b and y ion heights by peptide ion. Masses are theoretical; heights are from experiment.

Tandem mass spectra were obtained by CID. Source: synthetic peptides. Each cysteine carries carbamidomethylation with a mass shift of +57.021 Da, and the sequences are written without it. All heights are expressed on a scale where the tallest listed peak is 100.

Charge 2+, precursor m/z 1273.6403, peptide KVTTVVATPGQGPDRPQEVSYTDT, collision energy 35
430.266 0.8 "b4", 499.203 1.7 "y4",
529.334 6.7 "b5", 570.325 0.2 "b12²⁺",
586.235 0.5 "y5", 628.403 11.4 "b6",
676.364 0.1 "b14²⁺", 685.304 0.8 "y6",
699.440 15.2 "b7", 704.323 0.6 "y12²⁺",
732.834 0.1 "y13²⁺", 754.415 1.9 "b15²⁺",
796.863 0.5 "y14²⁺", 800.488 40.8 "b8",
814.346 1.1 "y7", 866.971 1.2 "b17²⁺",
873.900 1.7 "y16²⁺", 897.540 1.7 "b9",
924.424 1.2 "y17²⁺", 931.492 4.7 "b18²⁺",
942.405 0.8 "y8", 954.562 1.4 "b10",
981.026 23.1 "b19²⁺", 1009.477 0.3 "y19²⁺",
1024.542 9.4 "b20²⁺", 1039.458 6.9 "y9",
1059.011 0.3 "y20²⁺", 1082.620 11.2 "b11",
1106.074 20.8 "b21²⁺", 1109.535 0.3 "y21²⁺",
1139.642 3.2 "b12", 1156.598 14.7 "b22²⁺",
1160.059 0.8 "y22²⁺", 1195.559 44.2 "y10",
1209.593 1.6 "y23²⁺", 1214.111 100.0 "b23²⁺",
1236.695 0.9 "b13"

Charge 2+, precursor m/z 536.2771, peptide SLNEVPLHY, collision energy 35
182.081 2.1 "y1", 201.123 10.7 "b2",
265.142 0.1 "y4²⁺", 315.166 3.5 "b3",
319.140 3.7 "y2", 379.198 0.2 "y6²⁺",
432.224 1.7 "y3", 436.219 38.7 "y7²⁺",
444.209 18.3 "b4", 445.740 5.1 "b8²⁺",
492.761 1.7 "y8²⁺", 529.277 100.0 "y4",
543.277 8.3 "b5", 628.345 33.2 "y5",
640.330 0.3 "b6", 753.414 1.3 "b7",
757.388 12.8 "y6", 871.431 48.6 "y7",
890.473 3.3 "b8", 984.515 0.1 "y8"

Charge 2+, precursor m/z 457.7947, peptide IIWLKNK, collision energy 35
147.113 0.6 "y1", 227.175 15.8 "b2",
251.671 0.1 "y4²⁺", 261.156 3.9 "y2",
327.721 0.4 "b5²⁺", 344.711 21.2 "y5²⁺",
384.742 0.1 "b6²⁺", 389.251 6.6 "y3",
401.253 8.0 "y6²⁺", 413.255 6.3 "b3",
502.335 11.9 "y4", 526.339 3.4 "b4",
654.434 1.3 "b5", 688.414 100.0 "y5",
768.477 2.1 "b6", 801.498 3.9 "y6"

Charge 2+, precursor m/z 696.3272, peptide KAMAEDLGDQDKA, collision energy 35
200.139 2.2 "b2", 218.150 12.6 "y2",
317.146 0.6 "y6²⁺", 331.180 6.2 "b3",
333.177 7.3 "y3", 380.189 2.3 "b7²⁺",
402.217 15.5 "b4", 431.201 0.7 "y8²⁺",
461.235 30.2 "y4", 466.213 4.2 "b9²⁺",
530.242 6.0 "b10²⁺", 531.241 31.0 "y10²⁺",
531.260 31.0 "b5", 576.262 11.2 "y5",
587.756 10.0 "b11²⁺", 596.761 3.2 "y11²⁺",
632.280 10.5 "y12²⁺", 633.284 46.3 "y6",
646.286 87.1 "b6", 651.803 53.5 "b12²⁺",
746.368 88.6 "y7", 759.371 44.0 "b7",
816.392 14.9 "b8", 861.395 45.1 "y8",
931.419 100.0 "b9", 990.437 31.3 "y9",
1059.478 34.6 "b10", 1061.475 40.5 "y10",
1174.505 89.7 "b11", 1192.515 49.5 "y11",
1263.552 51.1 "y12", 1302.599 0.5 "b12"